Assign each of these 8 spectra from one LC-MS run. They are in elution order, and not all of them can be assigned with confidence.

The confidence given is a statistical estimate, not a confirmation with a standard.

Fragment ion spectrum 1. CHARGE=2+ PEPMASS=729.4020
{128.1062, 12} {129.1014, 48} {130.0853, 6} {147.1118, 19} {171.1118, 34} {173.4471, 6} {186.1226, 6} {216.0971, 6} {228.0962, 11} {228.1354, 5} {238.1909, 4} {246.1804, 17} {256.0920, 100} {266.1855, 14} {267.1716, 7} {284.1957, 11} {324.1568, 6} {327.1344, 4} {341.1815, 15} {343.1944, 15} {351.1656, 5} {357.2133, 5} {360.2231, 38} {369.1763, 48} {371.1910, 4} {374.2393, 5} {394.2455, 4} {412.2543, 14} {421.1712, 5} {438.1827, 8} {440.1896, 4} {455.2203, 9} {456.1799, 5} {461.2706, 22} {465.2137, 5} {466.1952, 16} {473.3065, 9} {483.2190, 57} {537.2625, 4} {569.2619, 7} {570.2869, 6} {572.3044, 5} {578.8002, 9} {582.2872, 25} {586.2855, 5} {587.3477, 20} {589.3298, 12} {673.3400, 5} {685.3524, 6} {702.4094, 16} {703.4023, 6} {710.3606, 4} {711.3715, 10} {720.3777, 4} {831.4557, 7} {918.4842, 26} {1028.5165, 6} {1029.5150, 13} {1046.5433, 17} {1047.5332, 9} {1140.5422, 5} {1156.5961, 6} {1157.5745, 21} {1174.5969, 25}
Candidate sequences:
#1 LK(ac)QQSELQSQVK 75%
#2 (ac)-LKQQSELQSQVK 25%
The peaks do not settle the modification site.
Fragment matches, assuming the first: [(129.1014, "y1-18"), (130.0853, "y1-17"), (147.1118, "y1"), (246.1804, "y2"), (266.1855, "b2-18"), (267.1716, "b2-17"), (284.1957, "b2"), (343.1944, "y6-17^2"), (357.2133, "y3-17"), (371.1910, "internal-ELQ"), (374.2393, "y3"), (394.2455, "b3-18"), (412.2543, "b3"), (461.2706, "y4"), (572.3044, "y5-17"), (578.8002, "y10-18^2"), (589.3298, "y5"), (702.4094, "y6"), (831.4557, "y7"), (918.4842, "y8"), (1029.5150, "y9-17"), (1046.5433, "y9"), (1156.5961, "y10-18"), (1157.5745, "y10-17"), (1174.5969, "y10")]

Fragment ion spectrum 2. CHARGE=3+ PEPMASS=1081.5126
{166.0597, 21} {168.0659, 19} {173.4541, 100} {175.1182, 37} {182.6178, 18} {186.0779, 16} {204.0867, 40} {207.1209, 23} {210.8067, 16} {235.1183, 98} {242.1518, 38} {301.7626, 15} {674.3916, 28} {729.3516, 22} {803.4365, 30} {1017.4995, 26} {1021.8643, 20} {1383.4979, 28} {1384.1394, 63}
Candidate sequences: unidentified

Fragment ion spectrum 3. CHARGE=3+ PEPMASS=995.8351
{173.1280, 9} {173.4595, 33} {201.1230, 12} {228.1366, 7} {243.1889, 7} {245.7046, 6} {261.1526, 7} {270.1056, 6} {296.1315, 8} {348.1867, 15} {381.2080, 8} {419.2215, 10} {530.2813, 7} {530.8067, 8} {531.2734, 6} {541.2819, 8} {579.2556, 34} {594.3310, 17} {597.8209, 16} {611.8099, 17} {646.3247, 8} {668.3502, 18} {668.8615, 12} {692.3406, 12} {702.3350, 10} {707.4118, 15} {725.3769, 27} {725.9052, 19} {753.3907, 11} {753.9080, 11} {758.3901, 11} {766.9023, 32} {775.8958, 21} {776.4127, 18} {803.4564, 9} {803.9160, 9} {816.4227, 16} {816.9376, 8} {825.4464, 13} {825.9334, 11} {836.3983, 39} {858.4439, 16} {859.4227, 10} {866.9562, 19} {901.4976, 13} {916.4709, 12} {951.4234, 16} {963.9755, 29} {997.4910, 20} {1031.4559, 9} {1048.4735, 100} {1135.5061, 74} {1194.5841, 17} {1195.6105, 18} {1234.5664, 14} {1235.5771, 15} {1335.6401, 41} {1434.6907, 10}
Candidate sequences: no confident match

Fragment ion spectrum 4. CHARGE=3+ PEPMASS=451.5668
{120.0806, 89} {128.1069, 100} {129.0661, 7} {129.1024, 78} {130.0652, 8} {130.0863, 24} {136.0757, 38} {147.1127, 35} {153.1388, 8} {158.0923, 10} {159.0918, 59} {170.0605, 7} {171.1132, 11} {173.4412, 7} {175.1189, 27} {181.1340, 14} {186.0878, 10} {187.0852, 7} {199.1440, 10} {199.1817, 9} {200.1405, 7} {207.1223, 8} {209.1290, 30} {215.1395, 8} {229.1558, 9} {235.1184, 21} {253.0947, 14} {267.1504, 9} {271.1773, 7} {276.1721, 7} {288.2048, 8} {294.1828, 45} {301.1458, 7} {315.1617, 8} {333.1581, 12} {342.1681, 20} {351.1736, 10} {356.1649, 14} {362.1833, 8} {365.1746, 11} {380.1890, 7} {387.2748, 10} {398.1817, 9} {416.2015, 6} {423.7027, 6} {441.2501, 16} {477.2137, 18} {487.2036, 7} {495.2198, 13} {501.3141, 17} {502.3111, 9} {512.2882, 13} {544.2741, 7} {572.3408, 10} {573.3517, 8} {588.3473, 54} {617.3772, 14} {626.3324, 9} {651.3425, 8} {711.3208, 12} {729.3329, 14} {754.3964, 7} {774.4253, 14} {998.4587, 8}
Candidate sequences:
#1 (ac)-IAKDEGANAFFK 50%
#2 IAK(ac)DEGANAFFK 50%
The peaks do not settle the modification site.
Fragment matches, assuming the first: [(120.0806, "immonium F"), (128.1069, "a1"), (129.1024, "y1-18"), (130.0863, "y1-17"), (147.1127, "y1"), (199.1440, "a2"), (209.1290, "b2-18"), (276.1721, "y2-18"), (294.1828, "y2"), (333.1581, "internal-NAF"), (441.2501, "y3"), (512.2882, "y4"), (626.3324, "y5"), (754.3964, "y7"), (998.4587, "y9")]

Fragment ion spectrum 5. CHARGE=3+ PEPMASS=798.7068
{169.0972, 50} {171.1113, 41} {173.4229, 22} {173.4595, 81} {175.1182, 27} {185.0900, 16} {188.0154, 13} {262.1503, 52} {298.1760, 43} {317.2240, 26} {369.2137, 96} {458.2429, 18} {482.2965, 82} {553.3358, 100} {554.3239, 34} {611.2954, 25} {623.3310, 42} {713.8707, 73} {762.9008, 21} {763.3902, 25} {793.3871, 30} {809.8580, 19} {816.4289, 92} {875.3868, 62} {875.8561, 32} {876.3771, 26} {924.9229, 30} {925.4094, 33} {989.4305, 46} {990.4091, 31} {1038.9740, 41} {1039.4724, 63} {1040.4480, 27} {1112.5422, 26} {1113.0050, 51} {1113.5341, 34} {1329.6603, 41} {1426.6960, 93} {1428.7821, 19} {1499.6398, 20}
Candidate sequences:
#1 (ac)-KFVEVMSEYNATQSDYRER 70%
#2 K(ac)FVEVMSEYNATQSDYRER 20%
The peaks do not settle the modification site.
Fragment matches, assuming the first: [(171.1113, "b1"), (175.1182, "y1"), (611.2954, "y10-18^2"), (623.3310, "y4"), (809.8580, "y13^2"), (875.3868, "y14^2"), (924.9229, "y15^2"), (989.4305, "y16^2"), (1038.9740, "y17^2"), (1039.4724, "y17^2 iso1")]

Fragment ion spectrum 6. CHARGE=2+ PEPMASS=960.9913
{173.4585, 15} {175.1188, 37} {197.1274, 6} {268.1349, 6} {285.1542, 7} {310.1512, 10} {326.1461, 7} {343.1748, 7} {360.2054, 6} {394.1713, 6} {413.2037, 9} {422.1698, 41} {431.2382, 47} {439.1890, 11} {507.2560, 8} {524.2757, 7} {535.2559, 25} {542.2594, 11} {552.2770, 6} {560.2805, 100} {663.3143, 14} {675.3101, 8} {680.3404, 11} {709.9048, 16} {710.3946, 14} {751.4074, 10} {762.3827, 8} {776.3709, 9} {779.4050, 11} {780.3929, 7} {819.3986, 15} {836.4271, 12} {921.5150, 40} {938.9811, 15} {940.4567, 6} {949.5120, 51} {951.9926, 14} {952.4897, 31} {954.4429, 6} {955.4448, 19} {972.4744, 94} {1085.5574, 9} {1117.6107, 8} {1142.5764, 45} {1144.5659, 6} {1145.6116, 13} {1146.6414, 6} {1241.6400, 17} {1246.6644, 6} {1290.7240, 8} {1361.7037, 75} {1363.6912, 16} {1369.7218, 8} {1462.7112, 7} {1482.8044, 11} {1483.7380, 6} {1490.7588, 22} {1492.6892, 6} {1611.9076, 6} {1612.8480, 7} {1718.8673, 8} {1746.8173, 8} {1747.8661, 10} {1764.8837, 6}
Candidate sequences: unknown

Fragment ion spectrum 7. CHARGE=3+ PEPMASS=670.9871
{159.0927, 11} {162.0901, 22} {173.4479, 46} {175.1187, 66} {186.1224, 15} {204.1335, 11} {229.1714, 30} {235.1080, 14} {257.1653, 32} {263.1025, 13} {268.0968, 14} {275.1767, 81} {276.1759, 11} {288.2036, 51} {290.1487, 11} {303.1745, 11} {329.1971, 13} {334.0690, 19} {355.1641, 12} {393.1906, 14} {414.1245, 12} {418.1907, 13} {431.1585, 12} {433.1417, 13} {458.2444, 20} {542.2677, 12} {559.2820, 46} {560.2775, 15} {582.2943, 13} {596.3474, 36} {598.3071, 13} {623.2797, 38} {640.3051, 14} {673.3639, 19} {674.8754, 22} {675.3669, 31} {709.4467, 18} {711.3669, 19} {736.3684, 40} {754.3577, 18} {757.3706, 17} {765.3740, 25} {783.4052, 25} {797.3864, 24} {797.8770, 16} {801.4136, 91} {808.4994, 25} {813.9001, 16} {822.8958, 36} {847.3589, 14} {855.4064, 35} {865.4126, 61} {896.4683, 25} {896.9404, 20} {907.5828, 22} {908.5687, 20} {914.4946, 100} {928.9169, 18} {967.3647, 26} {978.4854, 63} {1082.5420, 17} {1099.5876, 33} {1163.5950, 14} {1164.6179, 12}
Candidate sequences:
#1 (ac)-LFDSNNDGKLELTEM(ox)AR 90%
Mods: acetylation on the N-terminus and oxidation on M15
Bonds covered: 9 of 16
Fragment matches: [(175.1187, "y1"), (275.1767, "a2"), (303.1745, "b2"), (393.1906, "y3"), (418.1907, "b3"), (559.2820, "y5-64"), (623.2797, "y5"), (736.3684, "y6"), (797.3864, "y14^2"), (801.4136, "y7-64"), (865.4126, "y7"), (914.4946, "y8-64"), (978.4854, "y8"), (1163.5950, "y10")]

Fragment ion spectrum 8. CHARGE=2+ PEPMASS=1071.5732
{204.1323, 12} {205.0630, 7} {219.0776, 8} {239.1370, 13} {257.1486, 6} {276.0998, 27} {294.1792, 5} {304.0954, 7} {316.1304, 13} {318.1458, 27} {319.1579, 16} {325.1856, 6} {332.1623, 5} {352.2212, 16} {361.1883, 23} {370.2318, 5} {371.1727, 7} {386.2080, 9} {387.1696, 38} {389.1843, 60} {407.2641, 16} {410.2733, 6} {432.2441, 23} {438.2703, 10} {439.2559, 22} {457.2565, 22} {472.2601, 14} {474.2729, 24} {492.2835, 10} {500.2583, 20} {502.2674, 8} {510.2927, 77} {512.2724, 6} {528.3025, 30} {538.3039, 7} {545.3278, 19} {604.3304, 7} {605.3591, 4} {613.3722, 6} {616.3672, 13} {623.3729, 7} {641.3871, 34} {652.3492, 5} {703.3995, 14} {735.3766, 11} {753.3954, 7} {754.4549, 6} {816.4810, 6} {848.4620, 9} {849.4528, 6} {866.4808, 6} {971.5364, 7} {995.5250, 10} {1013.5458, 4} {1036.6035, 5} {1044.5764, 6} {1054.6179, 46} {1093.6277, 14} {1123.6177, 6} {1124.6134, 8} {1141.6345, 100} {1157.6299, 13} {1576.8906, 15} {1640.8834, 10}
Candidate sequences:
#1 IGM(ox)AIPAM(ox)AIPPVIMNTLEK 90%
Mods: oxidation on M3 and oxidation on M8
Bonds covered: 8 of 19
Fragment matches: [(276.0998, "internal-GM(ox)A"), (294.1792, "internal-PPV"), (316.1304, "internal-PAM(ox)"), (318.1458, "b3"), (325.1856, "b4-64"), (332.1623, "internal-M(ox)AI"), (361.1883, "a4"), (371.1727, "b4-18"), (387.1696, "internal-PAM(ox)A"), (389.1843, "b4"), (407.2641, "internal-IPPV"), (438.2703, "b5-64"), (474.2729, "a5"), (502.2674, "b5"), (538.3039, "internal-PPVIM"), (604.3304, "y5"), (652.3492, "b7-18"), (735.3766, "y6"), (753.3954, "b8-64"), (848.4620, "y7"), (1044.5764, "y9"), (1123.6177, "y10-18"), (1124.6134, "y10-17"), (1141.6345, "y10"), (1640.8834, "y15")]

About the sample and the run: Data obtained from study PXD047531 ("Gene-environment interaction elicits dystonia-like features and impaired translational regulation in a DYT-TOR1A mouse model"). organism=Mus musculus. Tissue lysed in RIPA buffer, acetone precipitated, reduced and alkylated, separated by SDS-PAGE, each lane cut into 15 slices and digested in-gel with trypsin; nanoLC-MS/MS on Orbitrap Fusion, 30 min C18 gradient, HCD, data-dependent label-free acquisition. Sample conditions: material: cerebral cortex; treatment: naive (no nerve injury); fraction: 5. The protein sample was treated with trypsin for digestion. Note that the data were acquired on Orbitrap Fusion with HCD fragmentation.